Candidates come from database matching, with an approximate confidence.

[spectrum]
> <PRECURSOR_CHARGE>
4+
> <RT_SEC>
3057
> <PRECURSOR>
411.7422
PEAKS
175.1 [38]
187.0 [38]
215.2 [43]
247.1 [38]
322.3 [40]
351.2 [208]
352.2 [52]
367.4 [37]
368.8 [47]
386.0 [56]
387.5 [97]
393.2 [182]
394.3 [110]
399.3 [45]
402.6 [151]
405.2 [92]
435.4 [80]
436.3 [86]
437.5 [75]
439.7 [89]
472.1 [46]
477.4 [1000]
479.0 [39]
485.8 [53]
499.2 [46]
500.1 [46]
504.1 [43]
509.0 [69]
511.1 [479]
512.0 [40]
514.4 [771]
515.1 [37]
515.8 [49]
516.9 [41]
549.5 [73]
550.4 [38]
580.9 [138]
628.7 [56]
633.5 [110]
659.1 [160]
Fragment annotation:
  175.1 y1
  580.9 y9^2
  659.1 y11^2
  439.7 y11^3
  477.4 y12^3
  511.1 y13^3
  215.2 b2
Rank 1: LTIGVPKEIFKNER [90%]
Modifications: none
Theoretical neutral mass: 1642.9406 Da
Backbone bonds with an ion: 5 of 13
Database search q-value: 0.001
Observed mass: 1642.940 Da

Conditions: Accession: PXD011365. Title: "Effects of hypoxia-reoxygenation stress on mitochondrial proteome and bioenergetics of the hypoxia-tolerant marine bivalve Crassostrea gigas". The material is from Magallana gigas. Enzyme used for proteolysis: trypsin. MS2 fragmentation method: CID. Expect fragment mass errors of up to 0.5 m/z.